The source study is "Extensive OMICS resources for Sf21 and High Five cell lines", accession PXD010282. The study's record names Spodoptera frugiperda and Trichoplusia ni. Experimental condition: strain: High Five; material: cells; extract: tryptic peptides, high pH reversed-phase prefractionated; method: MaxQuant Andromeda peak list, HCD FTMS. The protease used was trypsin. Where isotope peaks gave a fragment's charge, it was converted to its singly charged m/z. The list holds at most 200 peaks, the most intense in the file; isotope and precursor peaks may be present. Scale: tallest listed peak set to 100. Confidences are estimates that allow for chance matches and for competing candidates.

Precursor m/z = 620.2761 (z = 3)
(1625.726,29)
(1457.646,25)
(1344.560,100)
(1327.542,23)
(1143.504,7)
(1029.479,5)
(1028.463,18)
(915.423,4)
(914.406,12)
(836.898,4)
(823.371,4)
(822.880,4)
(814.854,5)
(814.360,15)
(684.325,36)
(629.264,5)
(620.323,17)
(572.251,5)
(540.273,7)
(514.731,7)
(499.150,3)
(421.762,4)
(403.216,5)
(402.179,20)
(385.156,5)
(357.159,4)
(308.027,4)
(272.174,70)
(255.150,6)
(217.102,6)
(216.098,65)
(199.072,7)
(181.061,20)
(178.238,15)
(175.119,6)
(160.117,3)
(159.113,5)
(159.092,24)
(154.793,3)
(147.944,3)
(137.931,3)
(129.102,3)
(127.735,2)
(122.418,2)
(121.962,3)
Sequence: SQWISNDNTEGSHMPR
ID confidence: 99%
Other contenders: none found
Mods: none
Formula: C76H115N25O28S
Precursor mass error: +0.0 ppm
Bonds covered: 12 of 15
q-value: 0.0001
From protein: Uncharacterized protein LOC113498483 isoform X1 (LOC113498483, A0A7E5W108)
Position in protein: 543-558
Protein's organism: Trichoplusia ni
Observed mass: 1857.806 Da
Residues the ladder does not order: S1-Q2, T9-E10, G11-S12
Peak assignments: imm(W) (159.092), y1 (175.119), b2-NH3 (199.072), b2 (216.098), b2+i (217.102), y2-NH3 (255.150), y2 (272.174), b3-NH3 (385.156), b3 (402.179), y3 (403.216), y9²⁺ (514.731), y4 (540.273), y10²⁺ (572.251), y11²⁺ (629.264), y6 (684.325), y8 (914.406), y9 (1028.463), y10 (1143.504), y12-NH3 (1327.542), y12 (1344.560), y13 (1457.646), y14-H2O (1625.726)